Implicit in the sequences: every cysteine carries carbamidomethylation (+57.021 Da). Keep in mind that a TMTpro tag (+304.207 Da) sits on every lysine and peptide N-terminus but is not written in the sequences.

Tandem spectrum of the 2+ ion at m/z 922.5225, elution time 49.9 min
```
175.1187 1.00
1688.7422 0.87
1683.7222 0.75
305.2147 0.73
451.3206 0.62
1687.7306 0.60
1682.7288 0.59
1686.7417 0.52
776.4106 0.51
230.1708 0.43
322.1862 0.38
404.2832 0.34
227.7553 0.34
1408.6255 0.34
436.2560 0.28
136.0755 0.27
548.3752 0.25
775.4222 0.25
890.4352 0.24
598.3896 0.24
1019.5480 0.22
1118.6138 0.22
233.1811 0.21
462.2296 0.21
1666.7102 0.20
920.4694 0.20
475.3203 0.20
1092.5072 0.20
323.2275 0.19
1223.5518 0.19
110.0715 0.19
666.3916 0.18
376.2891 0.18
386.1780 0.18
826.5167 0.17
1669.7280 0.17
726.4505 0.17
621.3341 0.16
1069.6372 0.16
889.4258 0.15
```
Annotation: [(451.3206, "y1 +K"), (598.3896, "y2 +F"), (726.4505, "y3 +Q"), (404.2832, "b1 +V"), (475.3203, "b2 +A"), (776.4106, "b5 +GQ(+0.98)D"), (920.4694, "b7 +GS"), (1019.5480, "b8 +V"), (1118.6138, "b9 +V"), (376.2891, "a1"), (305.2147, "tag ion")]
Proposed peptide: VAGQ(+0.98)DGSVVQFK
Match confidence: moderate
Precursor neutral mass: 1843.030 Da

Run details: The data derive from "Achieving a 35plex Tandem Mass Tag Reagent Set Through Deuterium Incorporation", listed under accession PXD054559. Sample organism: Homo sapiens. Sample conditions: material: cells. Peptides were generated by digestion with trypsin. The method of fragmentation was HCD.